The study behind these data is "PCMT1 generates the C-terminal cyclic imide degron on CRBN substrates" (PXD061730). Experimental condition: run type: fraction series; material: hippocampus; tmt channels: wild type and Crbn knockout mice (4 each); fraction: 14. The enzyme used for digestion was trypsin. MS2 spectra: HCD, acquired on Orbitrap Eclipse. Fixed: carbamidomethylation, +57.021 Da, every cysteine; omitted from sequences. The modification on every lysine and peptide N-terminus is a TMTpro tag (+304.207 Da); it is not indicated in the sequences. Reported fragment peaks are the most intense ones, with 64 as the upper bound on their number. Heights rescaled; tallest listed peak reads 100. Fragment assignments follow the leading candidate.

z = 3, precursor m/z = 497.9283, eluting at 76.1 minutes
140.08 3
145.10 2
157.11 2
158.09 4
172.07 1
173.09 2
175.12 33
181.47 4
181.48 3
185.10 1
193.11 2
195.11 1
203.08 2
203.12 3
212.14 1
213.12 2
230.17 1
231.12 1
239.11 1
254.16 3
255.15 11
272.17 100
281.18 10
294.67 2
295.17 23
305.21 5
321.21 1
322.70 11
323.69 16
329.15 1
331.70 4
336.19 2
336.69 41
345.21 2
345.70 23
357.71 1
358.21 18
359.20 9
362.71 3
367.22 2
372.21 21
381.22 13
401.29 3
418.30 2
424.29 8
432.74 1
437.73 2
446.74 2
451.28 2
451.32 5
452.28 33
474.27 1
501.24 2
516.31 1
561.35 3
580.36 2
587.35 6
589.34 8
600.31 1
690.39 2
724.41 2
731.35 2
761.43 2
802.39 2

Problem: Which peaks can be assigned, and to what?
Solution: 145.10 internal-TA-CO, 157.11 y1-H2O, 158.09 y1-NH3, 173.09 internal-TA, 175.12 y1, 203.08 internal-AM, 203.12 internal-MV-CO, 231.12 internal-MV, 239.11 internal-HT, 254.16 y2-H2O, 255.15 y2-NH3, 272.17 y2, 295.17 b2++, 305.21 tag ion, 329.15 internal-VGGD, 336.69 b3-H2O++, 345.70 b3++, 372.21 b4-H2O++, 381.22 b4++, 424.29 a1, 437.73 b5-H2O++, 446.74 b5++, 452.28 b1, 501.24 y5, 561.35 a2, 589.34 b2, 600.31 y6, 690.39 b3, 731.35 y7, 761.43 b4, 802.39 y8

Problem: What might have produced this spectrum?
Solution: FHTAMVGGDPR
Confidence: 0.99

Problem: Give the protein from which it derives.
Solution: SH3 and multiple ankyrin repeat domains protein 1 (SHANK1, Q9Y566, Homo sapiens), residues 285 to 295 (not unique: other genes encoding it, 1).

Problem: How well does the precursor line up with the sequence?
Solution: +0.4 ppm, based on a calculated m/z of 497.9281.

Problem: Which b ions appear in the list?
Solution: b1, b2, b3, b4 and b5.